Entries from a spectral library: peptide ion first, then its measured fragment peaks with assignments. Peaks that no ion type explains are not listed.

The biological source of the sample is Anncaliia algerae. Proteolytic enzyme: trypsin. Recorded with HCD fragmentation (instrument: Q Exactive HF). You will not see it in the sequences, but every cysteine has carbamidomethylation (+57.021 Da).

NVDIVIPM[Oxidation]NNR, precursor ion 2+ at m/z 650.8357
[175.119,10] <y1>
[186.124,100] <a2>
[197.092,11] <b2-NH3>
[201.123,11] <int(DI-CO)>
[214.118,74] <b2>
[229.118,13] <int(DI)>
[312.117,10] <b3-NH3>
[328.186,12] <int(VDI)>
[329.145,96] <b3>
[414.234,13] <a4>
[442.229,37] <b4>
[541.296,13] <b5>
[583.293,54] <y5-CH4SO>
[647.291,57] <y5>
[696.382,26] <y6-CH4SO>
[760.379,27] <y6>
[795.447,31] <y7-CH4SO>
[859.454,57] <y7>
[908.530,10] <y8-CH4SO>
[972.535,13] <y8>
[1023.558,31] <y9-CH4SO>
[1087.561,25] <y9>
Certainty: high, 99%